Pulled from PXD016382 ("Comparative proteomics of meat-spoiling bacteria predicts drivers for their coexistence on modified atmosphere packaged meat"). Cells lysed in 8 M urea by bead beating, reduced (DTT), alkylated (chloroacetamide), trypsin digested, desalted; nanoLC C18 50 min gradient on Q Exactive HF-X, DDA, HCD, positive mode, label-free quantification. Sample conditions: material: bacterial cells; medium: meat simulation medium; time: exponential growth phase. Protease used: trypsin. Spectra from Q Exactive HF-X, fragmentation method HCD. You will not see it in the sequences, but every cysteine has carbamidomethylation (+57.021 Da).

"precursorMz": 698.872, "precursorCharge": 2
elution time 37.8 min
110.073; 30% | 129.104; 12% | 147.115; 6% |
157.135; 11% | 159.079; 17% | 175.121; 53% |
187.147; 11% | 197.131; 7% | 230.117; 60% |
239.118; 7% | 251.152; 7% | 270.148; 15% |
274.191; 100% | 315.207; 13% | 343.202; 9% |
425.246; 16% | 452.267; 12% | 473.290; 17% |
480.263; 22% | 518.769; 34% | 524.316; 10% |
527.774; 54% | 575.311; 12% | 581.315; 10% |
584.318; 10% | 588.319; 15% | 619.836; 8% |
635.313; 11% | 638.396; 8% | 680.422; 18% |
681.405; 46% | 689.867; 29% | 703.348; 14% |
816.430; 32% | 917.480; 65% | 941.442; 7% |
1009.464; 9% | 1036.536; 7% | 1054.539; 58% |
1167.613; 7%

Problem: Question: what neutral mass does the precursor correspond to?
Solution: The value is 1395.729 Da, the product of (m/z − 1.00728) and 2.

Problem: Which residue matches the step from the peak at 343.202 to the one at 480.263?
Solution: The gap comes to 137.061. The residue that fits is histidine (H), residue mass 137.059.

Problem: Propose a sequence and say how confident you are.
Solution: {"SAAIHTLDDNLAR": "99%"}

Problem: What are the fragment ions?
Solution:
  110.073 H immonium
  159.079 b2
  175.121 y1
  230.117 b3
  239.118 int HT
  251.152 int IH
  315.207 a4
  343.202 b4
  452.267 a5
  473.290 y4
  480.263 b5
  518.769 y9-H2O(2+)
  527.774 y9(2+)
  575.311 y10-H2O(2+)
  581.315 b6
  584.318 y10(2+)
  588.319 y5
  619.836 y11(2+)
  689.867 p-H2O(2+)
  703.348 y6
  816.430 y7
  917.480 y8
  1036.536 y9-H2O
  1054.539 y9

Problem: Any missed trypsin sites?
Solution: No.

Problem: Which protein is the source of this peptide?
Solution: Aldehyde-alcohol dehydrogenase (CKN69_12380, A0A2R8A1J6, Carnobacterium divergens), residues 381 to 393; the same sequence is also encoded elsewhere (other genes: 1).

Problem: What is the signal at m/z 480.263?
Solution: For m/z 480.263, the assignment is b5: the first 5 residues (SAAIH), charge 1+.